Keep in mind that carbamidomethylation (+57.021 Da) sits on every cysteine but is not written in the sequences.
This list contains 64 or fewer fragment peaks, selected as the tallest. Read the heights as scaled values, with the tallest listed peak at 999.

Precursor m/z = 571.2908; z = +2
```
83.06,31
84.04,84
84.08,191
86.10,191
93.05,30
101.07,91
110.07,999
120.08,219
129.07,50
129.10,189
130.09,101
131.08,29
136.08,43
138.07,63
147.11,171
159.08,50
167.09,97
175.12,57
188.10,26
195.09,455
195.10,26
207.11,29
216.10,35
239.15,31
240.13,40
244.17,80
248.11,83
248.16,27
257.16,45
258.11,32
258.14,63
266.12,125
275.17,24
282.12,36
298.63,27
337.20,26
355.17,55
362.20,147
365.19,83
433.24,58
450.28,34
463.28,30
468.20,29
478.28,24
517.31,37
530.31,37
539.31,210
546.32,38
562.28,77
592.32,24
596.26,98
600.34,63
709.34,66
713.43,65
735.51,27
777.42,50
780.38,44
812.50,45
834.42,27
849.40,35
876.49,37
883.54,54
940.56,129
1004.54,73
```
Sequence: HGSWQLASQK - 99%
Mods: none | Precursor error: -0.5 ppm | Intensity explained: 64% | Bond coverage: 8 of 9 | Species: Sparus aurata | Precursor neutral mass: 1140.567 Da | Order taken from the database: H1-G2
Fragment annotation: immonium H 110.07, b2 195.09, immonium L/I 86.10, immonium K-NH3 84.08, y1-H2O 129.10, y1 147.11, y3 362.20, y1-NH3 130.09, b5 596.26, a2 167.09, immonium Q 101.07, immonium Q-NH3 84.04, prec-H2O²⁺ 562.28, b6 709.34, y2-NH3 258.14, y4 433.24, b6²⁺ 355.17, AS internal 159.08, y2-H2O 257.16, b7 780.38, y5 546.32, b3 282.12, b8-H2O 849.40, SQ internal 216.10, AS-CO internal 131.08, b4 468.20, b5²⁺ 298.63, SQ-CO internal 188.10, y2 275.17

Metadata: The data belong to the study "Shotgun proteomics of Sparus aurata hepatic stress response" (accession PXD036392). Source species: Sparus aurata. Conditions of this sample: material: liver; trial: net handling; time: 45 days. Enzymatic digestion was performed using trypsin. Source instrument: Q Exactive.